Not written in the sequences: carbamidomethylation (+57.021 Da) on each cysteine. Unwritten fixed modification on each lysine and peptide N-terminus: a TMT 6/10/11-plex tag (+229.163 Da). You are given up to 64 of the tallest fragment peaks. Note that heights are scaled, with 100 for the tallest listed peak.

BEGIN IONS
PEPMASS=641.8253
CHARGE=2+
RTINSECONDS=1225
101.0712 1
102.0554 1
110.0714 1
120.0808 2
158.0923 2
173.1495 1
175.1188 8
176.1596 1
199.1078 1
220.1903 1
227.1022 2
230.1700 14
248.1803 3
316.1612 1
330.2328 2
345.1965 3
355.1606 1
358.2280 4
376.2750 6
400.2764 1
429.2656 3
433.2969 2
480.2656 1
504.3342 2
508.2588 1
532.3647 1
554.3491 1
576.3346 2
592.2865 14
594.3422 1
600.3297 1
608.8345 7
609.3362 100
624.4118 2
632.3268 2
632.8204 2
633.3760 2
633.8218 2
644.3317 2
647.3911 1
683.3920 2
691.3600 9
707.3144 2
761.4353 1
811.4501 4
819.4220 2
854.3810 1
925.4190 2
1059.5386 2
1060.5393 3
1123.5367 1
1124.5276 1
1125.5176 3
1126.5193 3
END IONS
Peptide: QAFDGAMGTR
Probability: 99%
Modified residues: only the fixed ones; Elemental formula: C51[13C]4H88N15[15N]O17S; From protein: Type I-E CRISPR-associated protein Cas7/Cse4/CasC (cas7e, A0ABX6ND85); Protein positions: 56-65; Neutral mass: 1281.636 Da; Order taken from the database: G5-A6, M7-T9
Ions assigned: {"immonium Q": 101.0712, "immonium F": 120.0808, "y1-NH3+": 158.0923, "y1+": 175.1188, "cleaved tag": 230.1700, "y3-NH3+": 316.1612, "a1+": 330.2328, "b1+": 358.2280, "b2+": 429.2656, "b3+": 576.3346, "y6+": 592.2865, "prec-H2O++": 632.8204, "b4+": 691.3600, "y7+": 707.3144, "b6+": 819.4220, "y8+": 854.3810, "y9+": 925.4190}

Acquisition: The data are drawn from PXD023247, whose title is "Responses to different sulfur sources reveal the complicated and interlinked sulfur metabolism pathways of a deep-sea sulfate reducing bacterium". Species: Oceanidesulfovibrio marinus. Sample conditions: run type: fraction series; strain: CS1; material: cells. Digestion of the proteins employed trypsin. MS2 spectra: HCD, acquired on Q Exactive Plus.